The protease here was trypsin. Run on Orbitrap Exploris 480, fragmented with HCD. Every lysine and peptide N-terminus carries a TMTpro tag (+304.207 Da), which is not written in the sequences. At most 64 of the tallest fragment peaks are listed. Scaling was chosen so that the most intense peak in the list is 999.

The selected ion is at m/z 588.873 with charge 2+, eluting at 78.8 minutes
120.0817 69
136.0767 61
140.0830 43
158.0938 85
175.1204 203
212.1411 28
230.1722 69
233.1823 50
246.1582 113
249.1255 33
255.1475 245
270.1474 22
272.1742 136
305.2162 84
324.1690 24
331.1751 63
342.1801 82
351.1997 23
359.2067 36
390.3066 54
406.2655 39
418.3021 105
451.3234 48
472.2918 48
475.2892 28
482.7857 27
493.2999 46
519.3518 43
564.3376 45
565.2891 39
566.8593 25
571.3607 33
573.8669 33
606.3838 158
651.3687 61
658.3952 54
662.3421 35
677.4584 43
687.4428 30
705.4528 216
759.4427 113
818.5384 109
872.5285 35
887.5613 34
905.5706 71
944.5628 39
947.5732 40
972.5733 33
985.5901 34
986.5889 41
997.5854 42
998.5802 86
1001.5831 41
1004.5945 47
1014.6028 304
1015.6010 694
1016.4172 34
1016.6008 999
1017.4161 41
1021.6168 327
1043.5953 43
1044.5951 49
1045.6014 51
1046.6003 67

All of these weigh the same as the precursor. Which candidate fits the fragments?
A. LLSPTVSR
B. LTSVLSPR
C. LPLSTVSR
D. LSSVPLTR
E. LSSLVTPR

The answer is B, LTSVLSPR. Match counts for b and y ions: 3 for A, 13 for B, 3 for C, 3 for D and 7 for E.

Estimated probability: 99%
Annotation:
m/z 158.0938: y1-NH3
m/z 175.1204: y1
m/z 255.1475: y2-NH3
m/z 272.1742: y2
m/z 305.2162: cleaved tag
m/z 342.1801: y3-NH3
m/z 359.2067: y3
m/z 390.3066: a1
m/z 418.3021: b1
m/z 472.2918: y4
m/z 519.3518: b2
m/z 571.3607: y5
m/z 606.3838: b3
m/z 658.3952: y6
m/z 677.4584: a4
m/z 687.4428: b4-H2O
m/z 705.4528: b4
m/z 759.4427: y7
m/z 818.5384: b5
m/z 887.5613: b6-H2O
m/z 905.5706: b6